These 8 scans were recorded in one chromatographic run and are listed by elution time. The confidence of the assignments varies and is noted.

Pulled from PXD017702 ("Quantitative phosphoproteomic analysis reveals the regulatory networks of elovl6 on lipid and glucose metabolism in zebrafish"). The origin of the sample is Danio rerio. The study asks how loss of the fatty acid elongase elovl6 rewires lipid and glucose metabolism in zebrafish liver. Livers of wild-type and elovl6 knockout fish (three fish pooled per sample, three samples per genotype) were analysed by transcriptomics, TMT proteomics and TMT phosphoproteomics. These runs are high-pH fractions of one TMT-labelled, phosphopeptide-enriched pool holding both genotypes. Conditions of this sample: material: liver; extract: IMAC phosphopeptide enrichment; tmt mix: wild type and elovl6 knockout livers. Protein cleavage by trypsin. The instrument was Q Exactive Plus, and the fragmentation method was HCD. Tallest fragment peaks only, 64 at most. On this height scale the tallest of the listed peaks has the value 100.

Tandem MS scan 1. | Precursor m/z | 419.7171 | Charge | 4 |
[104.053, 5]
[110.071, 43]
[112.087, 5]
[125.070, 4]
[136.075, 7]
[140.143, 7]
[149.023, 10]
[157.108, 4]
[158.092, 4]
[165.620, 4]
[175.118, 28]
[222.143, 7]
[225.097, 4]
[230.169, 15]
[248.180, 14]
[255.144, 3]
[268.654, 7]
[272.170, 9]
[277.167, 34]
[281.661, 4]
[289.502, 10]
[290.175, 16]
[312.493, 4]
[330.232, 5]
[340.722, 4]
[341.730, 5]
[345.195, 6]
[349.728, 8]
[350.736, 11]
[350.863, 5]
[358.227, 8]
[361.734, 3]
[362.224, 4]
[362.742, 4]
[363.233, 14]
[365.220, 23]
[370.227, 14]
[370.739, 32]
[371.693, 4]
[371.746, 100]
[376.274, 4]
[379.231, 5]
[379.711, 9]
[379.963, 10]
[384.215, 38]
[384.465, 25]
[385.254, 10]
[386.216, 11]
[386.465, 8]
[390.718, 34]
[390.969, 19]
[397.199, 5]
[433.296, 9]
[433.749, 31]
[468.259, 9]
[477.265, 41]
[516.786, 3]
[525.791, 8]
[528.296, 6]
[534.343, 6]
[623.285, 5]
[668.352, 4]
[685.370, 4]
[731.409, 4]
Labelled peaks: 110.071 -> immonium H, 112.087 -> immonium R-NH3, 157.108 -> y1-H2O+, 158.092 -> y1-NH3+, 175.118 -> y1+, 230.169 -> cleaved tag, 289.502 -> y7+++, 330.232 -> a1+, 350.863 -> y9+++, 358.227 -> b1+, 365.220 -> y6++, 385.254 -> y3+, 433.749 -> y7++, 468.259 -> y8-H2O++, 477.265 -> y8++, 516.786 -> y9-H2O++, 525.791 -> y9++, 528.296 -> b3-H3PO4+
Shortlist:
#1 (tmt)-QTS(ph)PSHSTRPIR [0.55]
#2 (tmt)-QTSPS(ph)HSTRPIR [0.20]
#3 (tmt)-QT(ph)SPSHSTRPIR [0.20]
Observed mass: 1674.839 Da

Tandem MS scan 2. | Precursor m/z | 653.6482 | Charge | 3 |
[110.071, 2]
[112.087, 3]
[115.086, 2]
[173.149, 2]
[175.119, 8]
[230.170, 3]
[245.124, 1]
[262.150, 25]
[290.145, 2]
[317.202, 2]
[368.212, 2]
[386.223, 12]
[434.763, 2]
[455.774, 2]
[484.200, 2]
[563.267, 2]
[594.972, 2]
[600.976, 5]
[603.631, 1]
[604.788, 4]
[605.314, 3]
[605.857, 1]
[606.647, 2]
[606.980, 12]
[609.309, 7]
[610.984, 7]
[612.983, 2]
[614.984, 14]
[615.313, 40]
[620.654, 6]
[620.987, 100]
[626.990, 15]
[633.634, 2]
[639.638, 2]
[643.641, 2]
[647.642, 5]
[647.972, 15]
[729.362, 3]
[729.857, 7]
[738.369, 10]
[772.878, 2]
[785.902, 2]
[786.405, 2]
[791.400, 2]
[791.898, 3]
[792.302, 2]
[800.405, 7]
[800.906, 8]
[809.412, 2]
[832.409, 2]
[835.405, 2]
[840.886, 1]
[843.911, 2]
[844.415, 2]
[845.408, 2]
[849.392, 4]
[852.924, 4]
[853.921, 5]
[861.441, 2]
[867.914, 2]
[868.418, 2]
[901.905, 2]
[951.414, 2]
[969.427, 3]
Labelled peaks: 112.087 -> immonium R-NH3, 175.119 -> y1+, 230.170 -> cleaved tag, 245.124 -> y2-NH3+, 262.150 -> y2+, 317.202 -> b1+, 386.223 -> b2-H3PO4+, 484.200 -> b2+, 563.267 -> y10++, 620.987 -> prec-H3PO4+++, 647.642 -> prec-H2O+++, 647.972 -> prec-NH3+++, 729.362 -> y13-H2O++, 729.857 -> y13-NH3++, 738.369 -> y13++, 772.878 -> y14-H3PO4++, 800.405 -> b13-H3PO4++, 800.906 -> b13-H3PO4++ isotope, 840.886 -> b13-NH3++, 849.392 -> b13++, 951.414 -> y9-H2O+, 969.427 -> y9+
Shortlist:
#1 (tmt)-SS(ph)PPRRPSSSYGESR [0.90]
Observed mass: 1957.923 Da

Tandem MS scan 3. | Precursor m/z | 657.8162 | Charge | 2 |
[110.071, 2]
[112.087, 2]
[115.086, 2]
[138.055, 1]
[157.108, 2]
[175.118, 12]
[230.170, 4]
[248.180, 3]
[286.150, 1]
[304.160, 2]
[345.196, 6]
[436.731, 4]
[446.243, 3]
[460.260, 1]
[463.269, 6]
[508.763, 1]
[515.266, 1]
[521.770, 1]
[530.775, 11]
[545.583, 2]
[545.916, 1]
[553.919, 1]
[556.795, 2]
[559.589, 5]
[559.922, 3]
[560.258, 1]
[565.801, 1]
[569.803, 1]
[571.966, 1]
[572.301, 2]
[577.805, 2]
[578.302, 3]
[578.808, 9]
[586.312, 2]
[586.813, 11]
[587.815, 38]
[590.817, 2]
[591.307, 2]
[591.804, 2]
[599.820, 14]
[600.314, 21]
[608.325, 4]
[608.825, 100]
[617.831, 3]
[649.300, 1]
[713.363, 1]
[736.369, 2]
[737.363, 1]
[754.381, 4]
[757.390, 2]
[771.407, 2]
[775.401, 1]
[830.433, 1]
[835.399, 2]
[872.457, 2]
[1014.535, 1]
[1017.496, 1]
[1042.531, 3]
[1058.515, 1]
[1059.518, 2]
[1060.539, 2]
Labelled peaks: 112.087 -> immonium R-NH3, 157.108 -> y1-H2O+, 175.118 -> y1+, 230.170 -> cleaved tag, 286.150 -> y2-H2O+, 304.160 -> y2+, 345.196 -> b1+, 436.731 -> y7-H3PO4++, 446.243 -> b2+, 460.260 -> y3+, 515.266 -> b3-H3PO4+, 521.770 -> b7-H3PO4++, 608.825 -> prec-H3PO4++, 649.300 -> prec-NH3++, 757.390 -> b5-H3PO4+, 771.407 -> y6-H3PO4+, 872.457 -> y7-H3PO4+, 1042.531 -> b7-H3PO4+
Shortlist:
#1 (tmt)-DTS(ph)LERER [0.98]
Observed mass: 1313.618 Da

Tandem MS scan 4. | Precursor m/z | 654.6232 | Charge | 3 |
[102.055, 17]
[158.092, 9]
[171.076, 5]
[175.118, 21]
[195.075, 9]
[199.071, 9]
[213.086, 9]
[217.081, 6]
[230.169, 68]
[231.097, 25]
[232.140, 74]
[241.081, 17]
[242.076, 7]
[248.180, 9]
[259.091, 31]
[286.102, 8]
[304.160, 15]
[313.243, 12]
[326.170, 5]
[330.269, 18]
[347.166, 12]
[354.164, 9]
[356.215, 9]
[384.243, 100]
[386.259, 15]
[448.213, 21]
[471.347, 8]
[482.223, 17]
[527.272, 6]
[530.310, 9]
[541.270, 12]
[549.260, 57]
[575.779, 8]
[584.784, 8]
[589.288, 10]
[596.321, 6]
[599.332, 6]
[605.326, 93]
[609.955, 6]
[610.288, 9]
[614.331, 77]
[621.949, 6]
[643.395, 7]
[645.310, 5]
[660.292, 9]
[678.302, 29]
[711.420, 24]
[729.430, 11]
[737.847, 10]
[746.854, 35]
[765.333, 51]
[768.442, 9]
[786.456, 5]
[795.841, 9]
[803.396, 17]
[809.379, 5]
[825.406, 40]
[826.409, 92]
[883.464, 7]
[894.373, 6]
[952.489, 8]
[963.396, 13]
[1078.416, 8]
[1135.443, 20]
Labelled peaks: 102.055 -> immonium E, 158.092 -> y1-NH3+, 175.118 -> y1+, 230.169 -> cleaved tag, 621.949 -> prec-H3PO4+++, 660.292 -> b3-H2O+, 678.302 -> b3+, 765.333 -> b4+, 809.379 -> y7+, 963.396 -> b6-H2O+, 1078.416 -> b7-H2O+, 1135.443 -> b8-H2O+
Shortlist:
#1 (tmt)-DWM(ox)SSEDGGTVLS(ph)PR [0.55]
#2 (tmt)-DWM(ox)SS(ph)EDGGTVLSPR [0.25]
#3 (tmt)-DWM(ox)S(ph)SEDGGTVLSPR [0.10]
#4 (tmt)-DWM(ox)SSEDGGT(ph)VLSPR [0.10]
Observed mass: 1960.848 Da

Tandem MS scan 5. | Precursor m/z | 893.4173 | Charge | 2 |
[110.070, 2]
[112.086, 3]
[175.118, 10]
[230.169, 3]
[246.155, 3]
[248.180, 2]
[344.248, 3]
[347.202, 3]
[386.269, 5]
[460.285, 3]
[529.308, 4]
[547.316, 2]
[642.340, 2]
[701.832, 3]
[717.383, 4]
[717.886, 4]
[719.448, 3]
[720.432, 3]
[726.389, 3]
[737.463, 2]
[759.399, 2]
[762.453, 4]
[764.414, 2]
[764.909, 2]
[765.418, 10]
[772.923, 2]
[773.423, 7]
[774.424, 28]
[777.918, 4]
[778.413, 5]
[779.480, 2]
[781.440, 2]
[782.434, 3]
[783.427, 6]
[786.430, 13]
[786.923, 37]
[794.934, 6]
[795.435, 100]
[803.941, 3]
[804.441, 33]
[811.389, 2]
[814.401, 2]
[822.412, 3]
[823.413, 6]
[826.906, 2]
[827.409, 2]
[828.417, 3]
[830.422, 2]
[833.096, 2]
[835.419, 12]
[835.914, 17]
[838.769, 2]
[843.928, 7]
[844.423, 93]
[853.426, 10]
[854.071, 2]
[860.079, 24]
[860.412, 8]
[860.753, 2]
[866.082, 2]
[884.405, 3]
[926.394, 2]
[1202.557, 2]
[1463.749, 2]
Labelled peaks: 112.086 -> immonium R-NH3, 175.118 -> y1+, 230.169 -> cleaved tag, 246.155 -> y2+, 347.202 -> y3+, 386.269 -> b1+, 460.285 -> y4+, 529.308 -> y5-H3PO4+, 759.399 -> y7-H3PO4+, 762.453 -> b4+, 844.423 -> prec-H3PO4++, 884.405 -> prec-H2O++, 926.394 -> y8-H3PO4+
Shortlist:
#1 (tmt)-RGYRS(ph)TES(ph)LTAR [0.50]
#2 (tmt)-RGYRS(ph)T(ph)ESLTAR [0.45]
Observed mass: 1784.820 Da

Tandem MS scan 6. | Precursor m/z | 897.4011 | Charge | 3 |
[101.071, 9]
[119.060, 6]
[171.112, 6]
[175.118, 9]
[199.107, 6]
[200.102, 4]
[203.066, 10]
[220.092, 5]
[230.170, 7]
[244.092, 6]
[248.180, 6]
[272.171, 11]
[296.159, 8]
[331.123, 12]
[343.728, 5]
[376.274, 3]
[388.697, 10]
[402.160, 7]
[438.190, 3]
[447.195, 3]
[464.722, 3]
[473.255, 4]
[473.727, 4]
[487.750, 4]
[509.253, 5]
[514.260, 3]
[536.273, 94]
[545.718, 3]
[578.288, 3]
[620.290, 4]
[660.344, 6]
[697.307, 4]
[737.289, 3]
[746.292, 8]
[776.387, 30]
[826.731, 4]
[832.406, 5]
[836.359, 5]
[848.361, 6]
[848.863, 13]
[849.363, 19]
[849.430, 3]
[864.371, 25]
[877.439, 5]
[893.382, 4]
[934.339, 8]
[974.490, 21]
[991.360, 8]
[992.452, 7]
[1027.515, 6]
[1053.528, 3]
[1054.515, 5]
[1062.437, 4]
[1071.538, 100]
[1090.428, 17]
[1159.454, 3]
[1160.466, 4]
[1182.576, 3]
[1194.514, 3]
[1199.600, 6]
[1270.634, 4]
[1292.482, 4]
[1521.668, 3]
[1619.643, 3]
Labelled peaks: 101.071 -> immonium Q, 171.112 -> int(PT-CO), 175.118 -> y1+, 199.107 -> int(PT), 200.102 -> int(QA), 203.066 -> int(SD), 230.170 -> cleaved tag, 244.092 -> int(DQ), 296.159 -> int(PPT), 331.123 -> int(SDQ), 388.697 -> y7++, 402.160 -> int(SDQA), 473.255 -> b3-H3PO4+, 487.750 -> y9++, 536.273 -> y10++, 578.288 -> y5+, 620.290 -> b4-H3PO4+, 776.387 -> y7+, 836.359 -> b6-H3PO4+, 877.439 -> y8+, 893.382 -> b7-H3PO4+, 934.339 -> b6+, 974.490 -> y9+, 991.360 -> b7+, 992.452 -> b8-H3PO4+, 1053.528 -> y10-H2O+, 1054.515 -> y10-NH3+, 1062.437 -> a8+, 1071.538 -> y10+, 1090.428 -> b8+, 1159.454 -> b9-H2O+, 1160.466 -> b9-H2O+ isotope, 1182.576 -> y11-NH3+, 1194.514 -> b10-H3PO4+, 1199.600 -> y11+, 1270.634 -> y12+, 1292.482 -> b10+, 1521.668 -> b13-H3PO4+, 1619.643 -> b13+
Shortlist:
#1 (tmt)-SSS(ph)M(ox)TDGVSDQAQPPTPTSSQTR [0.35]
#2 (tmt)-SS(ph)SM(ox)TDGVSDQAQPPTPTSSQTR [0.30]
#3 (tmt)-S(ph)SSM(ox)TDGVSDQAQPPTPTSSQTR [0.25]
#4 (tmt)-SSSM(ox)T(ph)DGVSDQAQPPTPTSSQTR [0.10]
Observed mass: 2689.181 Da

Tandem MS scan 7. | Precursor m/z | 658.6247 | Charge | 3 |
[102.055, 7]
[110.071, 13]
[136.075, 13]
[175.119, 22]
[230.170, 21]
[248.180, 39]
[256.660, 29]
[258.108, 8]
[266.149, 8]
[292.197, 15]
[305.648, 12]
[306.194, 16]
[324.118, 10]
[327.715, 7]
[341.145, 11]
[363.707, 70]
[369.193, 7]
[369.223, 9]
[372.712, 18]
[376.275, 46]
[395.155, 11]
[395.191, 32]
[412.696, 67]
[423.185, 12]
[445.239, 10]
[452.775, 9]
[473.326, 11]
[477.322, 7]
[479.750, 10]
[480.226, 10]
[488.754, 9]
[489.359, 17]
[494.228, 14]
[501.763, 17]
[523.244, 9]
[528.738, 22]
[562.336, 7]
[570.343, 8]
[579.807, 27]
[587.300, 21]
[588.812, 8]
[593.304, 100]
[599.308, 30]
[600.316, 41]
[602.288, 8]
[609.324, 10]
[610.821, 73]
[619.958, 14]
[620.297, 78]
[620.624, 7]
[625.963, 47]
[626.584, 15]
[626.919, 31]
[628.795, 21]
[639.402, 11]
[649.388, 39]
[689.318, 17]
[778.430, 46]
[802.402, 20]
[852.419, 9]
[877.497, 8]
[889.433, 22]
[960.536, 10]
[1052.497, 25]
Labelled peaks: 136.075 -> immonium Y, 175.119 -> y1+, 230.170 -> cleaved tag, 256.660 -> b3-H3PO4++, 305.648 -> b3++, 306.194 -> b4-H3PO4++, 363.707 -> b5-H3PO4++, 412.696 -> b5++, 445.239 -> b6-H3PO4++, 488.754 -> b7-H3PO4++, 494.228 -> b6++, 523.244 -> y5+, 528.738 -> b7-H2O++, 602.288 -> y6-H2O+, 620.297 -> y6+, 625.963 -> prec-H3PO4+++, 628.795 -> b9-H3PO4++, 689.318 -> y7-H3PO4+, 802.402 -> y8-H3PO4+, 889.433 -> y9-H3PO4+, 1052.497 -> y10-H3PO4+
Shortlist:
#1 (tmt)-RGS(ph)VDYSLS(ph)PSSSSR [0.99]
Observed mass: 1972.852 Da

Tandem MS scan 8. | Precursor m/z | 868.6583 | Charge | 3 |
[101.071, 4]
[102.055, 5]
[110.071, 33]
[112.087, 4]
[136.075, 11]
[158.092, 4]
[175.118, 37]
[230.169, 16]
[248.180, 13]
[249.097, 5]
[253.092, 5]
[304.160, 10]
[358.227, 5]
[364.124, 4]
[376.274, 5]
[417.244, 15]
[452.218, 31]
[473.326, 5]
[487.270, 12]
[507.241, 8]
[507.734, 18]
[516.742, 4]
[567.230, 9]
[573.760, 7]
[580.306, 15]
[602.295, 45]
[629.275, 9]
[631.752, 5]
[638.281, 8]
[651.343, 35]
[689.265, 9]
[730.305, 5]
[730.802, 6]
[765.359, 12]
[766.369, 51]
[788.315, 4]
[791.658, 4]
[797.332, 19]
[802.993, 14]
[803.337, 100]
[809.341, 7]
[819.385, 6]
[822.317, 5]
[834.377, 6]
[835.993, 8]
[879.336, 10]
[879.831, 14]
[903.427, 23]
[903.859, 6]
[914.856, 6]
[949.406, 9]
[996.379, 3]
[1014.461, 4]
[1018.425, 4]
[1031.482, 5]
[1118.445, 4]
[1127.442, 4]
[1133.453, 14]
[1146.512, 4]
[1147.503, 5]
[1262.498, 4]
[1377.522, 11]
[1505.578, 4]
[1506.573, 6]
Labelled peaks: 101.071 -> immonium Q, 102.055 -> immonium E, 110.071 -> immonium H, 112.087 -> immonium R-NH3, 136.075 -> immonium Y, 158.092 -> y1-NH3+, 175.118 -> y1+, 230.169 -> cleaved tag, 253.092 -> int(HD), 304.160 -> y2+, 358.227 -> b2+, 417.244 -> y3+, 452.218 -> y7++, 487.270 -> b3+, 507.241 -> y8-H2O++, 507.734 -> y8-NH3++, 573.760 -> y9++, 580.306 -> y4+, 602.295 -> b4+, 629.275 -> y10-H2O++, 638.281 -> y10++, 651.343 -> y5+, 730.305 -> y12-H3PO4++, 730.802 -> y12-H3PO4++ isotope, 765.359 -> b5+, 766.369 -> y6+, 834.377 -> b6-H3PO4+, 835.993 -> prec-H3PO4+++, 903.427 -> y7+, 949.406 -> b7-H3PO4+, 1014.461 -> y8-NH3+, 1031.482 -> y8+, 1146.512 -> y9+
Shortlist:
#1 (tmt)-GAEDYS(ph)DS(ph)DEDQHDAYLER [0.99]
Observed mass: 2602.953 Da